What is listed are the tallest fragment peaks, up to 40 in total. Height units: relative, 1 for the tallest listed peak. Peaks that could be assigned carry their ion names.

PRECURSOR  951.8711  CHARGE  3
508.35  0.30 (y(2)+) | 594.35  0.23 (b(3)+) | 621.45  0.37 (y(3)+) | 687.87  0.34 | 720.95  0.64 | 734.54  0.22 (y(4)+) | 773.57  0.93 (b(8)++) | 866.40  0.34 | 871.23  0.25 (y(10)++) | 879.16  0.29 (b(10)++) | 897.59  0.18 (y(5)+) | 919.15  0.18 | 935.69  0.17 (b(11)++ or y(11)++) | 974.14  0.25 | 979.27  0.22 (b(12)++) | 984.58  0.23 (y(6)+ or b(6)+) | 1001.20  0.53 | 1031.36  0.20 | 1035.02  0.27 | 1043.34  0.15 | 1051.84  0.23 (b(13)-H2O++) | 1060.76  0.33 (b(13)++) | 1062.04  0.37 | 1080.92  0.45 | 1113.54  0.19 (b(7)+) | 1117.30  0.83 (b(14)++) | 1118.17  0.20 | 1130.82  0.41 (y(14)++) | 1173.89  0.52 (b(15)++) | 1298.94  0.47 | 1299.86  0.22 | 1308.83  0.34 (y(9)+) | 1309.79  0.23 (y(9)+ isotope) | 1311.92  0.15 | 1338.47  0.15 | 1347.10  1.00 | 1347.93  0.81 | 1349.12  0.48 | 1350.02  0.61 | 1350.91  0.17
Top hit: [+304.2071]-SSDFWGEK[+304.2071]PNLSYIIGK[+304.2071], probability 0.99
PTMs: a TMTpro tag on the N-terminus, a TMTpro tag on K8 and a TMTpro tag on K17
Calculated monoisotopic mass: 2852.5894 Da
Precursor error: +0.7 ppm
Bonds covered: 8 of 16
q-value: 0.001
Protein: Complement C3 (C3, P01024)
Species: Homo sapiens
Peptide ends: one end was not made by the enzyme
Order taken from the database: S1-D3, F4-E7, P9-N10, L11-S12, G16-K17

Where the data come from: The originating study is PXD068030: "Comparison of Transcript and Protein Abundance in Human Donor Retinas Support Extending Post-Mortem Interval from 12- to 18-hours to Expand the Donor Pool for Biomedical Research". Organism(s): Homo sapiens. Recorded for this sample: material: retina (macular punch inferior to fovea); mixed in multiplex: post-mortem interval 12 h and 18 h, 7 donors; fraction: high pH fraction 40% acetonitrile. The peptides result from digestion with trypsin. The measurements used Orbitrap Eclipse as the mass spectrometer and CID for fragmentation. Fragment m/z values are accurate only to about 0.5.